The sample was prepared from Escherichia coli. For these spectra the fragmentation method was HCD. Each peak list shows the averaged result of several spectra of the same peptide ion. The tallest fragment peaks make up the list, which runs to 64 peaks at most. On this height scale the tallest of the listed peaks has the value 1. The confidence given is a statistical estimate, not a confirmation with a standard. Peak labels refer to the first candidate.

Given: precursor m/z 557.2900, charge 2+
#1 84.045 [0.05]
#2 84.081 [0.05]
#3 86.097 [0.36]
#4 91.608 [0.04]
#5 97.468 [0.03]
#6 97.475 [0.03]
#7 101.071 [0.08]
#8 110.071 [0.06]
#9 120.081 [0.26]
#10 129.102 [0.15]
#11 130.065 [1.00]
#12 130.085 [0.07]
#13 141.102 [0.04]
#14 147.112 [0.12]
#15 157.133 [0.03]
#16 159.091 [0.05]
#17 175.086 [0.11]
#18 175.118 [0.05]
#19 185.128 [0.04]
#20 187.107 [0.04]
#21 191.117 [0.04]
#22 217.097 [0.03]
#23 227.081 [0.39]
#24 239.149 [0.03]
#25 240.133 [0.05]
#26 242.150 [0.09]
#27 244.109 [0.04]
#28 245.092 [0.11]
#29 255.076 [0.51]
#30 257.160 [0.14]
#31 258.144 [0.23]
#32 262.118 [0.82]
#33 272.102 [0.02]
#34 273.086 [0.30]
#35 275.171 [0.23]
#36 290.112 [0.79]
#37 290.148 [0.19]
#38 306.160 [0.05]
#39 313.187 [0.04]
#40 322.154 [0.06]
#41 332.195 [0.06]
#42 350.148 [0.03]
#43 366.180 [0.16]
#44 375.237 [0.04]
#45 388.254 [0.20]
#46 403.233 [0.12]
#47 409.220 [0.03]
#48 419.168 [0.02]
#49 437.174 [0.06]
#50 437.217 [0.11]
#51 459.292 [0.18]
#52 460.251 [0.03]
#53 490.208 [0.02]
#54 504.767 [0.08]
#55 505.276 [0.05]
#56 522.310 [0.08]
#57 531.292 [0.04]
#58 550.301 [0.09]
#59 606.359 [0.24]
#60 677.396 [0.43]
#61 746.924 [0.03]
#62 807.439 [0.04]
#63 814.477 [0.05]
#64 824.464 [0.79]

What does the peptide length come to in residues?
9 residues in total.

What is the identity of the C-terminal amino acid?
Lysine, symbol K.

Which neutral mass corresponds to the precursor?
Mass (neutral) 1112.565 Da, computed as (m/z − 1.00728) × 2.

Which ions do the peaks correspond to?
147.112  y1+
275.171  y2+
388.254  y3+
459.292  y4+
606.359  y5+
677.396  y6+
824.464  y7+
290.112  b2+
129.102  y1-H2O+
130.085  y1-NH3+
257.160  y2-H2O+
258.144  y2-NH3+
807.439  y7-NH3+
272.102  b2-H2O+
419.168  b3-H2O+
490.208  b4-H2O+
262.118  a2+
157.133  internal AL-CO
185.128  internal AL
242.150  internal LQ
290.148  internal AFA
313.187  internal ALQ
322.154  internal W[+15.9949]F-CO
332.195  internal FAL
350.148  internal W[+15.9949]F
366.180  internal FAF
403.233  internal AFAL
437.217  internal FAFA
460.251  internal FALQ
84.045  imm Q-NH3
84.081  imm K-NH3
86.097  imm L/I
101.071  imm Q
120.081  imm F
159.091  imm W

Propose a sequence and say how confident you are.
SW[+15.9949]FAFALQK
Confidence: 0.99

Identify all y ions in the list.
y1, y2, y3, y4, y5, y6 and y7.